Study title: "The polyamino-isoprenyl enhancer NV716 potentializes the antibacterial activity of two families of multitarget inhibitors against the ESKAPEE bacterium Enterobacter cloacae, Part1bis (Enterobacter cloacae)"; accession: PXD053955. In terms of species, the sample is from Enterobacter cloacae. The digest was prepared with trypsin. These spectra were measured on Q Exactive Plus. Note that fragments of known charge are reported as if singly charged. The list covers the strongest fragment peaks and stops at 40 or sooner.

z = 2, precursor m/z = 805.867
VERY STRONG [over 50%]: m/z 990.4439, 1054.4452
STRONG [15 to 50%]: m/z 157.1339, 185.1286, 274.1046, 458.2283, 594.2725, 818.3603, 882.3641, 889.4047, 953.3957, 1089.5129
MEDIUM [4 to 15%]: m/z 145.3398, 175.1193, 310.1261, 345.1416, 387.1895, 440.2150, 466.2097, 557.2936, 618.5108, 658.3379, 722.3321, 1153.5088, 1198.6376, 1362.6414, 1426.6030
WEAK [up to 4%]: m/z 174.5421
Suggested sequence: ALSDAVTAC(cam)QQSGM(ox)R
Certainty: 0.99
Other candidates: none found
Theoretical neutral mass: 1609.7188 Da; Matched intensity: 93%; Cleavages seen: 10 of 14; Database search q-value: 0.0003; Taxon: Enterobacter cloacae; Neutral mass: 1609.719 Da; Residues the ladder does not order: A1-L2, S3-D4, S12-M14
Peak annotations: y1+ (175.1193); y4+ (466.2097); y5+ (594.2725); y6+ (722.3321); y7+ (882.3641); y8+ (953.3957); y9+ (1054.4452); y10+ (1153.5088); y13+ (1426.6030); b2+ (185.1286); b4+ (387.1895); b5+ (458.2283); b6+ (557.2936); b7+ (658.3379); b9+ (889.4047); y7-CH4SO+ (818.3603); y9-CH4SO+ (990.4439); y10-CH4SO+ (1089.5129); b5-H2O+ (440.2150); a2+ (157.1339); internal-SDA (274.1046)